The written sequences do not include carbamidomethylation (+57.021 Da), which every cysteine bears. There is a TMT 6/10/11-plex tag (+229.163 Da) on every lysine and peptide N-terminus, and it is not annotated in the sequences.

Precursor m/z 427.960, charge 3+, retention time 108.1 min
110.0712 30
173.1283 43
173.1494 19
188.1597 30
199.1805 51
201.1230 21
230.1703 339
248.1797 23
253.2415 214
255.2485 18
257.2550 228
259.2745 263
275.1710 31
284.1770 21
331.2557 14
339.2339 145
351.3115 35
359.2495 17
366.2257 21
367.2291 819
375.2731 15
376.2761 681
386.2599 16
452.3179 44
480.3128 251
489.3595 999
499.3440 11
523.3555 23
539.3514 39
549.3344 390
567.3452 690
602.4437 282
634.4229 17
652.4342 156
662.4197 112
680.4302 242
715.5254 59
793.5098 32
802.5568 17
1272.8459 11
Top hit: HISLILK - 0.80; alternatively HLSILLK - 0.15
Leucine and isoleucine cannot be told apart here.
Precursor neutral mass: 1280.858 Da
Fragment assignments, assuming the first:
489.3595  y2
367.2291  b1
567.3452  b3
376.2761  y1
549.3344  b3-18
230.1703  intact tag
602.4437  y3
480.3128  b2
680.4302  b4
652.4342  a4
339.2339  a1
662.4197  b4-18
715.5254  y4
452.3179  a2
173.1283  int(IS-28)
539.3514  a3
793.5098  b5
275.1710  b3-18^2
110.0712  imm. H
284.1770  b3^2
201.1230  int(IS)
359.2495  y1-17
802.5568  y5

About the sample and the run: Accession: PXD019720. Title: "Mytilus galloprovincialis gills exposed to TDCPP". Sample species: Mytilus galloprovincialis. Recorded for this sample: run type: fraction series; material: gills; mixed conditions: control, solvent control (acetone) and TDCPP 10 µg/L at 7 and 28 days; extract: high pH reversed-phase peptide fraction; fraction: fraction 8. Peptides were produced with trypsin as the protease. Data were collected on LTQ Orbitrap Elite.